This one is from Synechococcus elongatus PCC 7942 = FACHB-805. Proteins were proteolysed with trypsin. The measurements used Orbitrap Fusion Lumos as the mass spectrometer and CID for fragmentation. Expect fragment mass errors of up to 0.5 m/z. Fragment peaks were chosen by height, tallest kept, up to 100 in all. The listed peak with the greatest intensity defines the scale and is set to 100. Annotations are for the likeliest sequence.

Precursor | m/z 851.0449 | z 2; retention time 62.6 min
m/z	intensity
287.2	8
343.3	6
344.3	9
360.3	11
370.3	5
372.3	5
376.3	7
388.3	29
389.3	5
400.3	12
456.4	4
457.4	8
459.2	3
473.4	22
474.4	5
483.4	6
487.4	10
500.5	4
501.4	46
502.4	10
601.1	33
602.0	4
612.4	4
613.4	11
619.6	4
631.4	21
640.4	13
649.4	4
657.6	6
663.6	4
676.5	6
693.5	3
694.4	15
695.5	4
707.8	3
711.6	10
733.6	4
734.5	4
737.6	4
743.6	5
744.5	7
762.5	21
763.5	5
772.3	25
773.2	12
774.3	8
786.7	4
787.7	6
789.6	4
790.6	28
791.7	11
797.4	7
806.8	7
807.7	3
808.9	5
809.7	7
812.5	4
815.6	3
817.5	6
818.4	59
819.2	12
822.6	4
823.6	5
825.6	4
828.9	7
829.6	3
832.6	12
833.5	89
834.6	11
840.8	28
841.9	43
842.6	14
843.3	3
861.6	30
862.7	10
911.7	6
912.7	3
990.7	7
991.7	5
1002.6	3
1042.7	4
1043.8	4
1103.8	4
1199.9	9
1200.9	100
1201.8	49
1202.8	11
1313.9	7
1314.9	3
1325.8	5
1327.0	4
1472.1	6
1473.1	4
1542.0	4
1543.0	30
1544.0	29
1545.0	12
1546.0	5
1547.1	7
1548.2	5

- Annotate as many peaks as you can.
  376.3 [y1], 733.6 [y2], 790.6 [y3], 861.6 [y4], 990.7 [y5], 1103.8 [y6], 1200.9 [y7], 601.1 [y7 2+], 1313.9 [y8], 657.6 [y8 2+], 287.2 [b1], 388.3 [b2], 501.4 [b3], 711.6 [b5], 911.7 [b7], 1325.8 [b9], 370.3 [b2-H2O], 483.4 [b3-H2O], 693.5 [b5-H2O], 360.3 [a2], 473.4 [a3], 841.9 [precursor-H2O 2+], 389.3 [b2 13C], 502.4 [b3 13C], 791.7 [y3 13C], 862.7 [y4 13C], 912.7 [b7 13C], 991.7 [y5 13C], 1201.8 [y7 13C], 1314.9 [y8 13C], 1327.0 [b9 13C]

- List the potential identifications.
  1. (+229.16)-GTIPLEAGK(+229.16)K(+229.16)	99%

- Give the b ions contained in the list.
  b1, b2, b3, b5, b7 and b9.